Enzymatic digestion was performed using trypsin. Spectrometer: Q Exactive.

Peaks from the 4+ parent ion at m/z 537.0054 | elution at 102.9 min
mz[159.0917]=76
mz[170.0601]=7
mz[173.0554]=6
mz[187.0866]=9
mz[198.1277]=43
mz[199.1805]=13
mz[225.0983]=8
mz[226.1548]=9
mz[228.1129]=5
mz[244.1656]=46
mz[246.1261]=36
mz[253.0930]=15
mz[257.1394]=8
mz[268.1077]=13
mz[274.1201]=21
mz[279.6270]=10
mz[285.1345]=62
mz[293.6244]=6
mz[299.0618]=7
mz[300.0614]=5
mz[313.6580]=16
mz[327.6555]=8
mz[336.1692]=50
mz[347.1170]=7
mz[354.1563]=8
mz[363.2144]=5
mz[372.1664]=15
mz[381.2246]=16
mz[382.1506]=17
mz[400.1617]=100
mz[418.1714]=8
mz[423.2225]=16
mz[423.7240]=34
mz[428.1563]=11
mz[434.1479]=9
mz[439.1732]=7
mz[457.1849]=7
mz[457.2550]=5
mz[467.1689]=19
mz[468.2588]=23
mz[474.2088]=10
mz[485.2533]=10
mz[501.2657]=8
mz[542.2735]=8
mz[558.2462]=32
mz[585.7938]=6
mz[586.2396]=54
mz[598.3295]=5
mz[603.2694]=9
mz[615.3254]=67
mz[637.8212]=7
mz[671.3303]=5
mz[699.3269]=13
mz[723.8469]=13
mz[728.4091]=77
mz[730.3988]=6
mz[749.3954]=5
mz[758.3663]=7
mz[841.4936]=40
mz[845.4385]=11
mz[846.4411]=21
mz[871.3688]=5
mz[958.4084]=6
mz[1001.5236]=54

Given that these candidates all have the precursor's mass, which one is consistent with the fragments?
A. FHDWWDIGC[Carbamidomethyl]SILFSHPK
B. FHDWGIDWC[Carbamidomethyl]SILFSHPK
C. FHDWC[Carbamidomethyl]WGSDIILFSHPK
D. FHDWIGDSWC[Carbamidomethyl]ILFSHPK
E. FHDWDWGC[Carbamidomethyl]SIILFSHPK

Candidate D.

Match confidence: confident
Ion assignments:
imm W: 159.09
GD internal: 173.06
SH internal: 225.10
y_2-H2O: 226.15
y_2: 244.17
SW-CO internal: 246.13
HD internal: 253.09
a_2: 257.14
SW internal: 274.12
b_2: 285.13
b_4++: 293.62
WC[Carbamidomethyl] internal: 347.12
y_3-H2O: 363.21
a_3: 372.17
y_3: 381.22
b_3-H2O: 382.15
b_3: 400.16
SWC[Carbamidomethyl] internal: 434.15
HDW internal: 439.17
y_4: 468.26
LFSH internal: 485.25
y_8++: 501.27
a_4: 558.25
y_9-NH3++: 585.79
b_4: 586.24
y_5: 615.33
y_10++: 637.82
a_5: 671.33
b_5: 699.33
y_12++: 723.85
y_6: 728.41
y_7: 841.49
b_7: 871.37
b_8: 958.41
y_8: 1001.52